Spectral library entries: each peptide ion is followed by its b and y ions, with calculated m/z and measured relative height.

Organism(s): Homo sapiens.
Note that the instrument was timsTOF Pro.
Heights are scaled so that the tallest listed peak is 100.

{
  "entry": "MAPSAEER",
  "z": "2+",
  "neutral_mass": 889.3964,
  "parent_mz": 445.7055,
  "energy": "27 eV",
  "mz": [304.162, 433.204, 458.207, 504.241, 587.249, 591.273, 688.326, 759.363],
  "y": [32, 13, 39, 51, 27, 100, 66, 66],
  "annotation": ["y2", "y3", "b5", "y4", "b6", "y5", "y6", "y7"]
}

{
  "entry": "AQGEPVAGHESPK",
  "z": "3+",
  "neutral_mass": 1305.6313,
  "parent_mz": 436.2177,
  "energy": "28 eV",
  "mz": [299.153, 331.198, 363.182, 460.240, 461.243, 597.299, 654.321, 725.358, 824.426, 847.406, 921.479],
  "y": [91, 39, 82, 86, 100, 71, 70, 40, 61, 32, 73],
  "annotation": ["y5++", "y3", "y7++", "y4", "y9++", "y5", "y6", "y7", "y8", "b9", "y9"]
}

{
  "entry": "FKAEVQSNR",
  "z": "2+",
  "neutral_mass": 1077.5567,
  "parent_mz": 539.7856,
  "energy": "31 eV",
  "mz": [276.171, 376.194, 504.252, 603.321, 732.363, 790.409, 803.401, 931.496],
  "y": [35, 30, 24, 43, 100, 17, 97, 23],
  "annotation": ["b2", "y3", "y4", "y5", "y6", "b7", "y7", "y8"]
}

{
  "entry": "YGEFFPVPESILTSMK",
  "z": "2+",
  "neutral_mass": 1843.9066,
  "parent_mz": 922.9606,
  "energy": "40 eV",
  "mz": [350.135, 466.233, 497.203, 644.271, 741.324, 840.393, 1005.529, 1104.597, 1201.650],
  "y": [62, 61, 90, 59, 34, 41, 100, 55, 13],
  "annotation": ["b3", "y4", "b4", "b5", "b6", "b7", "y9", "y10", "y11"]
}

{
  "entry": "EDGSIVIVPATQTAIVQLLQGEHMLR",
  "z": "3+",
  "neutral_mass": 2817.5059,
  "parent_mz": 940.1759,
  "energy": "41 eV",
  "mz": [502.214, 601.283, 714.367, 813.435, 870.425, 955.020, 983.509, 1003.546, 1053.080, 1109.622, 1159.157, 1215.699],
  "y": [47, 61, 41, 59, 100, 63, 48, 96, 77, 60, 30, 86],
  "annotation": ["b5", "b6", "b7", "b8", "y7", "y17++", "y8", "y18++", "y19++", "y20++", "y21++", "y22++"]
}